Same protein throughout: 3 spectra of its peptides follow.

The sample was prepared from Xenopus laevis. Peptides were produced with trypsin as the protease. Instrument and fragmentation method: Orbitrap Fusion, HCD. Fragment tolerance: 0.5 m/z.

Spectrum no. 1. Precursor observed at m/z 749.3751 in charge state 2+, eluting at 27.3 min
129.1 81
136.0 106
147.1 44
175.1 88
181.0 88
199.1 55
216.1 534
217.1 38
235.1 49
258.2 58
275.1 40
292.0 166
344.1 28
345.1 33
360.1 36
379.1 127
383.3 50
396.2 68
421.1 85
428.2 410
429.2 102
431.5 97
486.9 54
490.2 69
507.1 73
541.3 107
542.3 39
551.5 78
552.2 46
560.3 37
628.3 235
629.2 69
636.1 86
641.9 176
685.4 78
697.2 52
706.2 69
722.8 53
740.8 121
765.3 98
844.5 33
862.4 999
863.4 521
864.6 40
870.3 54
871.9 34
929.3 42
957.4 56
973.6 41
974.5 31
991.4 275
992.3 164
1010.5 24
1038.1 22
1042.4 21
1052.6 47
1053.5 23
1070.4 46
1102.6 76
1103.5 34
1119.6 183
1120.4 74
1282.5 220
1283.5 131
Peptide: SQYQEPHSLPGVR
P(correct): 99%
Peak annotations:
- y1, 175.1
- y4, 428.2
- y5, 541.3
- y6, 628.3
- y7, 765.3
- y7(2+), 383.3
- y8, 862.4
- y8(2+), 431.5
- y9, 991.4
- y10, 1119.6
- y10(2+), 560.3
- y11, 1282.5
- y11(2+), 641.9
- b2, 216.1
- b3, 379.1
- b4, 507.1
- b5, 636.1
- b7, 870.3
- b8, 957.4
- b9, 1070.4
- y8-H2O, 844.5
- y10-NH3, 1102.6
- b2-NH3, 199.1
- b4-NH3, 490.2
- a8, 929.3
- a9, 1042.4
- imm. Y, 136.0
- y4+i, 429.2
- y5+i, 542.3
- y6+i, 629.2
- y8+i, 863.4
- y9+i, 992.3
- y10-NH3+i, 1103.5
- y10+i, 1120.4
- y11+i, 1283.5

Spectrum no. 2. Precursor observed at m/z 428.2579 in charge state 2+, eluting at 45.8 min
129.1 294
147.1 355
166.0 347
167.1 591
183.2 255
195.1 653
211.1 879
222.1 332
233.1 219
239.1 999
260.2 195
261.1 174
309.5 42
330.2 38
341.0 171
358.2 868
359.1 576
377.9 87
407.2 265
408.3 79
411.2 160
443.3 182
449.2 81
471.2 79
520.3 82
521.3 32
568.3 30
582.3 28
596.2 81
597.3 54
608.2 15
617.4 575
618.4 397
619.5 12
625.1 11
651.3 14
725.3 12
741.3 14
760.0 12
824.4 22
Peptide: THPLFIK
P(correct): 99%
Peak annotations:
- y1, 147.1
- y2, 260.2
- y3, 407.2
- y4, 520.3
- y5, 617.4
- y5(2+), 309.5
- y6(2+), 377.9
- b2, 239.1
- b4, 449.2
- b5, 596.2
- y1-H2O, 129.1
- a2, 211.1
- a5, 568.3
- y3+i, 408.3
- y4+i, 521.3

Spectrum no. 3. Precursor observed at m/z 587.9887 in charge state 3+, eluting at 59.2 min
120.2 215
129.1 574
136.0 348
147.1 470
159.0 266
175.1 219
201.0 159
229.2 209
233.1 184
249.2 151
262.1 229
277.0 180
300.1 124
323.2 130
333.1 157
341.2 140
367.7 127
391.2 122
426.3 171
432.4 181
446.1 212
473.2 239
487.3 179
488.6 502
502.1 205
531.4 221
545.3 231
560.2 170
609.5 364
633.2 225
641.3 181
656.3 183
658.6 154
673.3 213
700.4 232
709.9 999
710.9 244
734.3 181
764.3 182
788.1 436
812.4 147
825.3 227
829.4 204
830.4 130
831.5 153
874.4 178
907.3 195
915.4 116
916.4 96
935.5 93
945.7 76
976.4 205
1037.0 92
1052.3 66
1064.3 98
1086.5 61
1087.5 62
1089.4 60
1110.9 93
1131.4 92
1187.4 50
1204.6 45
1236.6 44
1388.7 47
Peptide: IDDPRHIEIQVLADK
P(correct): 99%
Peak annotations:
- y1, 147.1
- y2, 262.1
- y3, 333.1
- y4, 446.1
- y5, 545.3
- y6, 673.3
- y8, 915.4
- y12(2+), 709.9
- y14(2+), 825.3
- b2, 229.2
- b6, 734.3
- b6(2+), 367.7
- b8, 976.4
- b8(2+), 488.6
- b9, 1089.4
- b10(2+), 609.5
- y1-H2O, 129.1
- y6-NH3, 656.3
- b7-H2O, 829.4
- a2, 201.0
- b7-H2O+i, 830.4

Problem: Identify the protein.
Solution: Propionyl-CoA carboxylase alpha chain, mitochondrial (pcca.L, A0A1L8HH71).

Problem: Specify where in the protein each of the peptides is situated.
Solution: IDDPRHIEIQVLADK (260-274), SQYQEPHSLPGVR (414-426), THPLFIK (486-492).

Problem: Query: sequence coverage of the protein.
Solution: 5% (35 of 724 residues).